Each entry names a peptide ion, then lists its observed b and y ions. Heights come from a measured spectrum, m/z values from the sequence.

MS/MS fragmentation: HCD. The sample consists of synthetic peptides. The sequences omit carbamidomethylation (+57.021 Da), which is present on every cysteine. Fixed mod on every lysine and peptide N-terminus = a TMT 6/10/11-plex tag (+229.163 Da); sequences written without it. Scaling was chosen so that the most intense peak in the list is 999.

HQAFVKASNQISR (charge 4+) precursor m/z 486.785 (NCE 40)
[175.119,380] "y1";[184.118,140] "b1^2+";[248.147,849] "b2^2+";[262.151,170] "y2";
[283.666,460] "b3^2+";[357.200,70] "b4^2+";[367.229,999] "b1";[375.235,140] "y3";
[390.578,80] "b6^3+";[414.257,10] "b7^3+";[495.288,370] "b2";[503.294,120] "y4";
[566.325,400] "b3";[566.835,300] "y8^2+";[585.363,120] "b6^2+";[616.370,240] "y9^2+";
[617.337,160] "y5";[620.882,20] "b7^2+";[664.398,20] "b8^2+";[689.904,210] "y10^2+";
[704.369,150] "y6";[713.393,150] "b4";[721.419,30] "b9^2+";[725.422,90] "y11^2+";
[775.406,140] "y7";[812.462,30] "b5";[1132.664,20] "y8"

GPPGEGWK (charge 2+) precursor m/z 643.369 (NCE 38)
[287.192,989] "b1";[376.276,509] "y1";[384.244,210] "b2";[451.750,360] "y6^2+";
[500.277,999] "y7^2+";[538.319,90] "b4";[562.355,170] "y2";[619.377,629] "y3";
[667.361,340] "b5";[724.383,150] "b6";[748.419,120] "y4";[805.441,200] "y5";
[902.493,529] "y6";[910.462,110] "b7";[999.546,639] "y7"

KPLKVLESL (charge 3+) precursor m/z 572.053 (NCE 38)
[132.102,147] "y1";[219.134,246] "y2";[294.218,999] "b1^2+";[342.744,16] "b2^2+";
[348.177,33] "y3";[399.286,82] "b3^2+";[564.365,66] "y8^2+";[577.915,246] "b4^2+";
[587.428,328] "b1";[627.449,229] "b5^2+";[683.991,180] "b6^2+";[684.481,82] "b2";
[748.513,246] "b7^2+";[792.029,49] "b8^2+";[797.565,16] "b3";[917.587,66] "y6";
[1030.671,16] "y7";[1127.724,360] "y8"

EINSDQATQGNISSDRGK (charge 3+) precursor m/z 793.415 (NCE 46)
[295.203,170] "y3^2+";[359.213,999] "b1";[376.276,130] "y1";[396.232,20] "y5^2+";
[433.297,290] "y2";[472.297,360] "b2";[581.823,50] "y9^2+";[586.340,320] "b3";
[589.398,200] "y3";[645.852,20] "y10^2+";[673.372,130] "b4";[788.399,579] "b5";
[791.457,20] "y5";[795.924,40] "y13^2+";[878.489,70] "y6";[916.457,170] "b6";
[987.494,90] "b7";[1088.542,40] "b8";[1105.616,20] "y8";[1162.638,60] "y9";
[1216.601,20] "b9";[1290.696,20] "y10";[1391.744,20] "y11"

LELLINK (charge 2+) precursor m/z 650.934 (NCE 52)
[343.254,470] "b1";[376.276,140] "y1";[472.297,999] "b2";[490.319,140] "y2";
[585.381,360] "b3";[603.403,60] "y3";[698.465,110] "b4";[716.487,20] "y4";
[811.549,10] "b5"

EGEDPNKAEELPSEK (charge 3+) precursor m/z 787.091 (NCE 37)
[345.205,30] "y4^2+";[359.213,150] "b1";[376.276,240] "y1";[416.234,40] "b2";
[505.318,60] "y2";[545.277,130] "b3";[592.350,80] "y3";[614.832,120] "b7^2+";
[650.351,90] "b8^2+";[660.304,999] "b4";[689.403,649] "y4";[714.872,170] "b9^2+";
[744.937,40] "y9^2+";[779.393,350] "b10^2+";[801.959,20] "y10^2+";[802.487,120] "y5";
[835.935,140] "b11^2+";[850.485,529] "y11^2+";[871.399,20] "b6";[907.999,20] "y12^2+";
[931.530,60] "y6";[992.499,20] "b14^2+";[1001.031,40] "y14^2+";[1060.572,50] "y7";
[1131.609,50] "y8";[1557.780,20] "b10"

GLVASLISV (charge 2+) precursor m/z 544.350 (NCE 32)
[118.086,70] "y1";[205.118,539] "y2";[318.202,40] "y3";[400.276,40] "b2";
[499.344,90] "b3";[570.381,140] "b4";[657.413,639] "b5";[770.497,999] "b6";
[883.581,250] "b7";[970.613,20] "b8"

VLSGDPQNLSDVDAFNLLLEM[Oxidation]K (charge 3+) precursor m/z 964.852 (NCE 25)
[329.239,286] "b1";[376.276,510] "y1";[442.323,143] "b2";[523.311,510] "y2";
[529.355,82] "b3";[652.354,999] "y3";[701.403,959] "b5";[765.438,938] "y4";
[878.522,734] "y5";[926.514,387] "b7";[991.606,224] "y6";[1040.557,286] "b8";
[1105.649,408] "y7";[1153.641,408] "b9";[1240.673,184] "b10";[1252.717,204] "y8";
[1323.754,143] "y9";[1355.700,163] "b11";[1438.781,245] "y10";[1454.769,245] "b12";
[1569.796,102] "b13";[1640.833,143] "b14"

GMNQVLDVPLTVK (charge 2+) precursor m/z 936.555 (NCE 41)
[287.192,220] "b1";[376.276,500] "y1";[418.232,180] "b2";[475.344,200] "y2";
[532.275,320] "b3";[557.358,10] "y8^2+";[576.392,260] "y3";[660.334,659] "b4";
[689.476,40] "y4";[759.402,350] "b5";[786.529,480] "y5";[872.486,150] "b6";
[885.597,120] "y6";[987.513,999] "b7";[1000.624,40] "y7";[1086.582,170] "b8";
[1113.708,40] "y8";[1183.634,10] "b9";[1212.776,10] "y9";[1296.718,20] "b10"